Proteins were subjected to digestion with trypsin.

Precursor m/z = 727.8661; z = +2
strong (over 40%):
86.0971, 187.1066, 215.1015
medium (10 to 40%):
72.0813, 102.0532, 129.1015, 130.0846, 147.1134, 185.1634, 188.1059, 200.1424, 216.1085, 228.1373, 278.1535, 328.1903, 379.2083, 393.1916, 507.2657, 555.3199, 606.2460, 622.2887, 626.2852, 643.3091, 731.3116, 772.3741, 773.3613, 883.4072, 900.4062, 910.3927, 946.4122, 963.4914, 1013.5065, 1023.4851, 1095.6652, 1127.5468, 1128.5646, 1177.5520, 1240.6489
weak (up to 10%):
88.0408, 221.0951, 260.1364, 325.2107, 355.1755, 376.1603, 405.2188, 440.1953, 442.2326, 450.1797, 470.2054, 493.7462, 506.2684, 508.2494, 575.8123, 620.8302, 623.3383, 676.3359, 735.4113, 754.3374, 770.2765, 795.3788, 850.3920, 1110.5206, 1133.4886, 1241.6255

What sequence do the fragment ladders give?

Precursor record: m/z 727.8661 | charge 2+ | neutral mass 1453.718 Da.

y series | from C-terminus | start H2O + H+ (19.018):
y1 147.1134: +128.0956 = K
y2 278.1535: +131.0401 = M
y3 393.1916: +115.0381 = D
y4 506.2684: +113.0768 = L/I
y5 643.3091: +137.0407 = H
y7 900.4062: +257.0971 = possibly A + W, or E + Q (order not shown)
y8 1013.5065: +113.1003 = L/I
y9 1127.5468: +114.0403 = N
y10 1240.6489: +113.1021 = L/I
Step from the final y ion to the whole peptide (MH+): 214.08 = possibly D + V (order not shown)

With a proton (1.007) as the starting point, the b ladder from the N-terminus reads:
b2 215.1015: +214.0942 = possibly D + V (order not shown)
b3 328.1903: +113.0888 = L/I
b4 442.2326: +114.0423 = N
b5 555.3199: +113.0873 = L/I

The steps fix <214.0942>LNL<257.0971>HLDMK, where a mass stands for residues that they leave open. Mass does not tell L from I, so L stands for either.

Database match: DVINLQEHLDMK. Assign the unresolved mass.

The gap of 214.0942 is DV, calculated 214.095.
The gap of 257.0971 is QE, calculated 257.101.
The peptide's calculated mass is 1453.724 Da.

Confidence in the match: 99%
Annotation: y1 +K = 147.1134; y2 +M = 278.1535; y3 +D = 393.1916; y4 +L = 506.2684; y5 +H = 643.3091; y6 +E = 772.3741; y7 +Q = 900.4062; y8 +L = 1013.5065; y8^2 = 507.2657; y9 +N = 1127.5468; y10 +I = 1240.6489; y10^2 = 620.8302; b2 +DV = 215.1015; b3 +I = 328.1903; b4 +N = 442.2326; b5 +L = 555.3199; b10 = 1177.5520; y1-H2O = 129.1015; y1-NH3 = 130.0846; y3-NH3 = 376.1603; y5-NH3 = 626.2852; y6-H2O = 754.3374; y7-NH3 = 883.4072; y9-NH3 = 1110.5206; b7-NH3 = 795.3788; a1 = 88.0408; a2 = 187.1066; internal IN-CO = 200.1424; internal IN = 228.1373; internal LQEH = 508.2494; imm V = 72.0813; imm L/I = 86.0971; imm E = 102.0532; b2 iso1 = 216.1085; y9 iso1 = 1128.5646